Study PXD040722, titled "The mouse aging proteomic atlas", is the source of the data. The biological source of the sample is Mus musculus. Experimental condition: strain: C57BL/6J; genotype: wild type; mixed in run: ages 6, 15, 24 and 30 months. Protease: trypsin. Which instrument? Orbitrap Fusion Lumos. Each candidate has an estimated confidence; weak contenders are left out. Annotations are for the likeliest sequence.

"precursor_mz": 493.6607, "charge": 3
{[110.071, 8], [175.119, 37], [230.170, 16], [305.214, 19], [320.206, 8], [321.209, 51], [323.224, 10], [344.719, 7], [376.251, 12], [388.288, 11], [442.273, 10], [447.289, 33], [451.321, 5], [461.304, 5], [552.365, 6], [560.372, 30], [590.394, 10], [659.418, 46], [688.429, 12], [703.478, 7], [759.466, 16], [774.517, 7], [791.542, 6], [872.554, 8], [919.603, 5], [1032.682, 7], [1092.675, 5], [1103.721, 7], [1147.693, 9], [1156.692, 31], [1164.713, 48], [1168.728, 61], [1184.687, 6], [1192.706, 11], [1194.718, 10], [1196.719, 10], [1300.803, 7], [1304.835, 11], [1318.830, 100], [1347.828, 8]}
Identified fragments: y_1 at 175.119; whole tag at 305.214; b_1 at 376.251; b_2 at 447.289; y_7++ at 552.365; b_3 at 560.372; y_2-NH3 at 590.394; b_4 at 688.429; y_3-NH3 at 703.478; b_5 at 759.466; y_4-NH3 at 774.517; y_4 at 791.542; b_6 at 872.554; y_5 at 919.603; y_6 at 1032.682; y_7 at 1103.721
Putative IDs:
  (tmtpro)-AALQALK(tmtpro)R (prob. 0.80)
Neutral mass: 1477.960 Da